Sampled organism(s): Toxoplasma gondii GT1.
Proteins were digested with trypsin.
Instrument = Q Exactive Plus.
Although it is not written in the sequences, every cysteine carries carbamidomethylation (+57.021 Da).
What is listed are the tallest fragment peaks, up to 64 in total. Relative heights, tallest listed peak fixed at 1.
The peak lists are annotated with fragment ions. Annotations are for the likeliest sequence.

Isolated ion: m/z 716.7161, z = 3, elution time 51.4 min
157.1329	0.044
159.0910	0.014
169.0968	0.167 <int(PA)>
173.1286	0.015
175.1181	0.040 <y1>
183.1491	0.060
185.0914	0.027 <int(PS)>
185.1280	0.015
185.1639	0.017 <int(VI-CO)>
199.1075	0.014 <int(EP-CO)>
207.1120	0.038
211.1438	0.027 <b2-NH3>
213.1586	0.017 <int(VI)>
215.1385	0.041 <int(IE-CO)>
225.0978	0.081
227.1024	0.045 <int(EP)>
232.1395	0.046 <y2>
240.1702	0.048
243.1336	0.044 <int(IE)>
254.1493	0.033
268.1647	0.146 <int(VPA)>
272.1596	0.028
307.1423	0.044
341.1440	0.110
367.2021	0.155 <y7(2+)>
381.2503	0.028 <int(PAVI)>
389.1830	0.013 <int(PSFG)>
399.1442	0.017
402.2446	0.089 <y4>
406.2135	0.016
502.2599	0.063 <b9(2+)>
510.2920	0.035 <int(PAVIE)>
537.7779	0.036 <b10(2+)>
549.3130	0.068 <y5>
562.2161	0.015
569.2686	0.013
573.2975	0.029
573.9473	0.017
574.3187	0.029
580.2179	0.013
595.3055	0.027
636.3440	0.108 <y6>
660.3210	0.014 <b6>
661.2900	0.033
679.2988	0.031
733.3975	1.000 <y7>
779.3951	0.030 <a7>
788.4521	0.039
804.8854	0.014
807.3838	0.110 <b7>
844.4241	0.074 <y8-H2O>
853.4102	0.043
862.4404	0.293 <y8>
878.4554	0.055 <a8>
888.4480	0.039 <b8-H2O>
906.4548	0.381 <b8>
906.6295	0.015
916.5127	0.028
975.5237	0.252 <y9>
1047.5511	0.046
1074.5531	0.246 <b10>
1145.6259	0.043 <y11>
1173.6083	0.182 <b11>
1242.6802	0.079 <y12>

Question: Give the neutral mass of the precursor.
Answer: M = (m/z − 1.00728) × 3 = 2147.126 Da.

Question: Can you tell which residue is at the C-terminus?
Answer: It is arginine (R).

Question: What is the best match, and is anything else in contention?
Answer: KVSEESFVPAVIEPSFGIGR
How sure: firm

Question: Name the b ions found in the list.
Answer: b6, b7, b8, b9, b10 and b11.